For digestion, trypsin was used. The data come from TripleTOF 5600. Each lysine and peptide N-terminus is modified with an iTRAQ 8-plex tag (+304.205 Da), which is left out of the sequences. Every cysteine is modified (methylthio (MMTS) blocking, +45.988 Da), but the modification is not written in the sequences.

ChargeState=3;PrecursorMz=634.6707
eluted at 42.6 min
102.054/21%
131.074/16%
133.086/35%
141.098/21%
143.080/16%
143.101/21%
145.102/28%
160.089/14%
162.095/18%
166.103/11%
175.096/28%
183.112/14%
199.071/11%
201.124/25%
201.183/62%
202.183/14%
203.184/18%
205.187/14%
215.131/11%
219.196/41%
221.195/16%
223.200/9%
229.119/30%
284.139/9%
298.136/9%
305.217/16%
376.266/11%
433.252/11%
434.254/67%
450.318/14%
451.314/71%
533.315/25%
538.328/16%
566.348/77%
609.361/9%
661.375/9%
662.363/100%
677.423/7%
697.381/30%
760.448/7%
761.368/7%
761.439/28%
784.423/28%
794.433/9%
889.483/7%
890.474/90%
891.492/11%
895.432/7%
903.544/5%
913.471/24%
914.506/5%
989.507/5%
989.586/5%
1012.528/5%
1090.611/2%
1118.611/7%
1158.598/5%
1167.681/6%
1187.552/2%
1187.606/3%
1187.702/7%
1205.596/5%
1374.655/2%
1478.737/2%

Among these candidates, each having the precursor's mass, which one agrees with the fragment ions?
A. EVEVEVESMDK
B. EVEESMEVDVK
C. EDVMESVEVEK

A, i.e. EVEVEVESMDK.

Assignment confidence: 99%
Labelled peaks:
451.31	y1 +K
566.35	y2 +D
697.38	y3 +M
784.42	y4 +S
913.47	y5 +E
1012.53	y6 +V
434.25	b1 +E
533.32	b2 +V
662.36	b3 +E
761.44	b4 +V
890.47	b5 +E
1205.60	b8 +VES
895.43	y5-H2O
1187.61	b8-H2O
201.12	VE-CO internal
229.12	VE internal
102.05	Imm-E